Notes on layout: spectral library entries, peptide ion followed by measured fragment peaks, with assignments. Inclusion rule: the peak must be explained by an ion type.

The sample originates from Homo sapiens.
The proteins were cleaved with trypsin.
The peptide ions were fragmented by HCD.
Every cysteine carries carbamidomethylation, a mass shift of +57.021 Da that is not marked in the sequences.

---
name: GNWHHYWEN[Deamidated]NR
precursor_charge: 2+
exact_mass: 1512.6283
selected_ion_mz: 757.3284
ions:
  110.072: 40.2  # H immonium
  136.077: 4.5  # Y immonium
  159.093: 23.4  # W immonium
  175.120: 22.9  # y1
  272.140: 8.0  # y2-17
  275.126: 5.4  # internal-HH
  289.164: 100.0  # y2
  296.152: 4.8  # internal-WH-28
  301.135: 4.8  # internal-NW
  324.151: 8.3  # internal-WH
  404.194: 16.9  # y3
  467.222: 32.1  # a4
  495.216: 20.5  # b4
  510.224: 9.6  # y7^2
  578.755: 27.0  # y8^2
  604.279: 31.0  # a5
  632.270: 31.4  # b5
  719.321: 20.7  # y5
  748.331: 8.3  # p-18^2
  748.821: 9.0  # p-17^2
  795.340: 26.5  # b6
  882.389: 53.7  # y6
  1019.445: 75.8  # y7
  1225.489: 18.5  # b9
Posterior probability: 0.99

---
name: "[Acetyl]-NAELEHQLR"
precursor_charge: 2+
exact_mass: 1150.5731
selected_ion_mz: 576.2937
ions:
  110.072: 12.5  # H immonium
  129.066: 9.9  # a1
  157.061: 66.7  # b1
  175.119: 39.0  # y1
  183.077: 9.7  # internal-AE-18
  200.104: 11.1  # a2
  201.088: 33.9  # internal-AE
  215.141: 14.5  # internal-EL-28
  228.098: 66.2  # b2
  243.135: 9.4  # internal-EL
  277.165: 19.3  # y4^2
  288.203: 15.9  # y2
  329.146: 4.6  # a3
  340.115: 19.2  # b3-17
  357.142: 56.2  # b3
  398.227: 23.4  # y6^2
  416.262: 35.5  # y3
  453.746: 19.4  # y7-18^2
  462.750: 9.1  # y7^2
  470.227: 8.7  # b4
  498.267: 43.8  # y8^2
  536.298: 7.2  # y4-17
  553.323: 100.0  # y4
  567.290: 14.1  # p-18^2
  567.786: 27.1  # p-17^2
  664.353: 9.8  # y5-18
  682.366: 87.8  # y5
  736.327: 7.9  # b6
  778.427: 7.4  # y6-17
  795.451: 96.4  # y6
  906.485: 10.7  # y7-18
  907.470: 10.2  # y7-17
  924.494: 48.1  # y7
  995.537: 22.6  # y8
Posterior probability: 0.99

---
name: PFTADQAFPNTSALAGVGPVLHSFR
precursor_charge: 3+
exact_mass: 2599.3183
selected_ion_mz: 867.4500
ions:
  120.081: 15.4  # F immonium
  175.119: 6.9  # y1
  212.103: 8.0  # internal-PN
  217.133: 18.1  # a2
  242.150: 6.6  # internal-LAG
  245.129: 8.2  # b2
  313.149: 6.5  # internal-PNT
  346.176: 8.9  # b3
  428.243: 18.3  # y7^2
  456.756: 32.1  # y8^2
  532.240: 18.0  # b5
  546.280: 6.3  # y4
  570.316: 6.1  # y11^2
  626.863: 7.0  # y12^2
  659.363: 19.3  # y5
  660.292: 9.4  # b6
  713.335: 6.1  # b7-18
  731.336: 31.2  # b7
  852.953: 6.2  # y17-18^2
  855.481: 61.2  # y7
  860.392: 18.6  # b8-18
  861.966: 18.1  # y17^2
  862.472: 36.6  # y17^2 isotope
  878.401: 64.4  # b8
  912.506: 100.0  # y8
  1011.562: 24.4  # y9
  1026.028: 7.2  # y20-18^2
  1068.594: 100.0  # y10
  1139.629: 79.0  # y11
  1252.707: 26.3  # y12
  1348.619: 22.3  # b13
  1410.775: 7.7  # y14
Posterior probability: 0.99

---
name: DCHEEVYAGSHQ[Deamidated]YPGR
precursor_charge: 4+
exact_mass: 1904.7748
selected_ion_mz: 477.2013
ions:
  175.119: 24.8  # y1
  312.169: 7.2  # y3-17
  329.192: 34.0  # y3
  379.682: 41.9  # y6^2
  423.198: 8.7  # y7^2
  451.709: 44.0  # y8^2
  487.228: 100.0  # y9^2
  568.762: 66.6  # y10^2
  621.297: 50.2  # y5
  671.206: 94.6  # b5
  758.364: 11.0  # y6
  770.276: 35.8  # b6
  902.402: 9.0  # y8
Posterior probability: 0.99